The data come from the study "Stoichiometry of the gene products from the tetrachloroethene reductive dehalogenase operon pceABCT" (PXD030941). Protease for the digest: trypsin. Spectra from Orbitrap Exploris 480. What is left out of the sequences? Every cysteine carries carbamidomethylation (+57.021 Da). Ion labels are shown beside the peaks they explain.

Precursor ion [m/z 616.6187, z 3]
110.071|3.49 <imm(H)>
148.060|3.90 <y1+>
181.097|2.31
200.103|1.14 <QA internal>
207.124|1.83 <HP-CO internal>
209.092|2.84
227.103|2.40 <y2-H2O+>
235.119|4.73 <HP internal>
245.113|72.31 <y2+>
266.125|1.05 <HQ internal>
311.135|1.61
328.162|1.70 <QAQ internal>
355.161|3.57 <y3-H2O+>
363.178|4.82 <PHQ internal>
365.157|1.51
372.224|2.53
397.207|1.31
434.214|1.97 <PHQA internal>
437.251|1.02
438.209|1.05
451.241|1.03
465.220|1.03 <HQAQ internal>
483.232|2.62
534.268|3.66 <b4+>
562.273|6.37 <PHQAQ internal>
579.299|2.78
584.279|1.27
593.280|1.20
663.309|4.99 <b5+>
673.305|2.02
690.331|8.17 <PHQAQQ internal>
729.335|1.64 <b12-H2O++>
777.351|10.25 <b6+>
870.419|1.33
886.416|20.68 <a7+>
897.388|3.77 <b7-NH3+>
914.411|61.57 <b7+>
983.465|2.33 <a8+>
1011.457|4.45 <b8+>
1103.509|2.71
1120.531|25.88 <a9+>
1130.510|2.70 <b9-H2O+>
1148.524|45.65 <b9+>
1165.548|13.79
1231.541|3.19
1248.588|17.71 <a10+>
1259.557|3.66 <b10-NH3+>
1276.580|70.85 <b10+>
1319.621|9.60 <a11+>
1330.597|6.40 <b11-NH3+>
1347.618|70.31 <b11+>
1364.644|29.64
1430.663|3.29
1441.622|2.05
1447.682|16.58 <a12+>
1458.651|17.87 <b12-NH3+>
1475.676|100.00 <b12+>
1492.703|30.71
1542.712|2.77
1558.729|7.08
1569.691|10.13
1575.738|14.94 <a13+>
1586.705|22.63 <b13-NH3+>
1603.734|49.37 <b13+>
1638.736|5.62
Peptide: VYRDENHPHQAQQPE
Chance of being right: 0.99
Modifications: none
Bond coverage: 11 of 14
Measured neutral mass: 1846.834 Da
Specificity: one end was not made by the enzyme